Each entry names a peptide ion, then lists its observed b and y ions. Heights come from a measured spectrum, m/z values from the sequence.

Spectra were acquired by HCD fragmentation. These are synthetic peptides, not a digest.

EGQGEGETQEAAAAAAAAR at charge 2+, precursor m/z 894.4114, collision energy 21
{175.12, 26} (y1+); {187.07, 5} (b2+); {246.16, 45} (y2+); {315.13, 29} (b3+); {317.19, 74} (y3+); {372.15, 12} (b4+); {388.23, 88} (y4+); {459.27, 100} (y5+);
{501.19, 48} (b5+); {530.30, 95} (y6+); {551.29, 1} (y12++); {558.22, 7} (b6+); {601.34, 93} (y7+); {644.32, 4} (y14++); {672.38, 77} (y8+); {687.26, 34} (b7+);
{708.84, 12} (y15++); {737.35, 60} (y16++); {743.42, 75} (y9+); {788.31, 16} (b8+); {801.38, 44} (y17++); {829.89, 14} (y18++); {872.46, 84} (y10+); {916.36, 21} (b9+);
{1000.52, 57} (y11+); {1045.41, 18} (b10+); {1101.56, 88} (y12+); {1116.44, 18} (b11+); {1187.48, 19} (b12+); {1230.61, 18} (y13+); {1258.52, 17} (b13+); {1287.63, 83} (y14+);
{1329.56, 21} (b14+); {1400.59, 14} (b15+); {1416.67, 10} (y15+); {1471.63, 12} (b16+); {1473.69, 23} (y16+); {1542.67, 6} (b17+); {1613.70, 3} (b18+)

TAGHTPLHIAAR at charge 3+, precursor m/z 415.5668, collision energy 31
{173.09, 29} (b2+); {175.12, 33} (y1+); {230.11, 4} (b3+); {246.16, 8} (y2+); {283.14, 5} (b6++); {284.17, 43} (y5++); {317.19, 70} (y3+); {340.71, 5} (y6++);
{367.17, 17} (b4+); {389.24, 26} (y7++); {408.21, 17} (b8++); {430.28, 100} (y4+); {439.76, 34} (y8++); {464.75, 2} (b9++); {468.22, 18} (b5+); {508.29, 6} (y9++);
{536.80, 16} (y10++); {565.27, 4} (b6+); {567.34, 35} (y5+); {572.32, 13} (y11++); {678.36, 18} (b7+); {680.42, 8} (y6+); {777.47, 74} (y7+); {815.42, 4} (b8+);
{878.52, 17} (y8+)

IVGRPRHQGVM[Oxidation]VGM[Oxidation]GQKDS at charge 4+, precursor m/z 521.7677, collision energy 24
{106.05, 8} (y1+); {213.16, 1} (b2+); {221.08, 5} (y2+); {239.12, 1} (y4++); {267.63, 4} (y5++); {334.53, 1} (b9+++); {341.15, 15} (y6++); {349.17, 8} (y3+);
{367.55, 7} (b10+++); {369.66, 15} (y7++); {408.75, 1} (b7++); {416.56, 84} (b11+++); {419.19, 8} (y8++); {449.59, 26} (b12+++); {468.59, 100} (b13+++); {472.78, 1} (b8++);
{477.23, 4} (y4+); {492.71, 3} (y9++); {517.61, 59} (b14+++); {534.25, 54} (y5+); {536.61, 6} (b15+++); {550.83, 17} (b10++); {579.30, 5} (b16+++); {622.00, 4} (b17+++);
{624.34, 51} (b11++); {624.64, 2} (y17+++); {657.66, 1} (y18+++); {660.34, 33} (b18+++); {673.88, 23} (b12++); {681.29, 39} (y6+); {702.39, 37} (b13++); {738.31, 17} (y7+);
{775.91, 4} (b14++); {804.42, 1} (b15++); {837.38, 5} (y8+); {868.45, 2} (b16++); {984.41, 1} (y9+)

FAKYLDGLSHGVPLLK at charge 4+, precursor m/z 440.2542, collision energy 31
{147.11, 96} (y1+); {219.11, 19} (b2+); {235.67, 18} (y4++); {260.20, 61} (y2+); {347.21, 15} (b3+); {369.69, 13} (b6++); {373.28, 12} (y3+); {378.20, 8} (b10+++);
{382.24, 44} (y7++); {397.20, 12} (b11+++); {425.76, 43} (y8++); {470.33, 100} (y4+); {482.30, 52} (y9++); {510.27, 44} (b4+); {510.81, 81} (y10++); {513.97, 46} (y14+++);
{537.65, 37} (y15+++); {568.33, 90} (y11++); {595.30, 25} (b11++); {623.36, 14} (b5+); {624.87, 42} (y12++); {626.42, 50} (y6+); {644.84, 40} (b12++); {706.40, 84} (y13++);
{763.48, 15} (y7+); {795.40, 7} (b7+); {850.51, 22} (y8+); {1020.62, 9} (y10+); {1135.65, 12} (y11+)

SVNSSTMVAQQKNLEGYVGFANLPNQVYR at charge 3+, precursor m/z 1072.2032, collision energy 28
{175.12, 15} (y1+); {187.11, 11} (b2+); {301.15, 11} (b3+); {338.18, 12} (y2+); {388.18, 6} (b4+); {437.25, 5} (y3+); {445.25, 1} (y7++); {565.31, 6} (y4+);
{679.35, 6} (y5+); {688.34, 3} (b13++); {744.88, 3} (b14++); {776.40, 100} (y6+); {806.37, 5} (b8+); {889.49, 20} (y7+); {919.44, 3} (b17++); {1003.53, 32} (y8+);
{1041.54, 6} (y18++); {1074.57, 24} (y9+); {1106.54, 4} (b21++); {1205.12, 3} (y21++); {1221.64, 15} (y10+); {1261.62, 4} (b12+); {1278.66, 61} (y11+); {1375.66, 5} (b13+);
{1377.73, 15} (y12+); {1540.79, 3} (y13+); {1597.81, 6} (y14+)

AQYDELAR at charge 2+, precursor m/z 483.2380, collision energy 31
{175.12, 8} (y1+); {200.10, 34} (b2+); {246.16, 6} (y2+); {302.16, 1} (y5++); {359.24, 9} (y3+); {363.17, 1} (b3+); {383.69, 1} (y6++); {447.72, 1} (y7++);
{488.28, 25} (y4+); {603.31, 28} (y5+); {766.37, 100} (y6+); {894.43, 1} (y7+)